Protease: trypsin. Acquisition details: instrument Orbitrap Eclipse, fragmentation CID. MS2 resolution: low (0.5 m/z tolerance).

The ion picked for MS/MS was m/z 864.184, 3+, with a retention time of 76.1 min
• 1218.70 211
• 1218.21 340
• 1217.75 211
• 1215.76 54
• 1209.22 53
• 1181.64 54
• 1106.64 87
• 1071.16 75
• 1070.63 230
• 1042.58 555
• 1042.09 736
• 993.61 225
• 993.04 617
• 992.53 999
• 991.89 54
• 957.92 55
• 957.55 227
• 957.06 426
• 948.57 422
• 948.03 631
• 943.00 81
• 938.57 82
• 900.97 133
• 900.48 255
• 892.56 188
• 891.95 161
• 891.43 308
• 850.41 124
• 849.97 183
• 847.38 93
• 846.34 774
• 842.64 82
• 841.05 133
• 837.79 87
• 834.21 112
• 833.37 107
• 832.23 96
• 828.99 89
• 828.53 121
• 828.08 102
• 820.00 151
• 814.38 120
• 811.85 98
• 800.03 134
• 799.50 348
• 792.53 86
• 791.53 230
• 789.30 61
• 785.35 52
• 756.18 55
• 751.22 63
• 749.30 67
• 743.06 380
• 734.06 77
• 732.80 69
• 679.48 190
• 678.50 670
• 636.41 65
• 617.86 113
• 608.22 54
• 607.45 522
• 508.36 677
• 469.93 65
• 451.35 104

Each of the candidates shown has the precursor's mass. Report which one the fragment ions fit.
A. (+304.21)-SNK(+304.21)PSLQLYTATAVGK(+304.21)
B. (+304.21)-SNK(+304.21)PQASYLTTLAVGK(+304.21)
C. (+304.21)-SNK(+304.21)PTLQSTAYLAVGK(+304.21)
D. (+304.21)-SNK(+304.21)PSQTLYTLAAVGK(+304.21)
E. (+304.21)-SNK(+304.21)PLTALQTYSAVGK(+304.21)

(B)

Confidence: 99%
Peak annotations:
451.35 y1
508.36 y2
607.45 y3
678.50 y4
791.53 y5
892.56 y6
993.61 y7
1106.64 y8
938.57 b3
469.93 b3++
617.86 b6++
743.06 b8++
799.50 b9++
849.97 b10++
900.48 b11++
957.06 b12++
992.53 b13++
1042.09 b14++
1070.63 b15++
1217.75 b6-NH3
841.05 b10-H2O++
948.03 b12-H2O++
679.48 y4 M+1
792.53 y5 M+1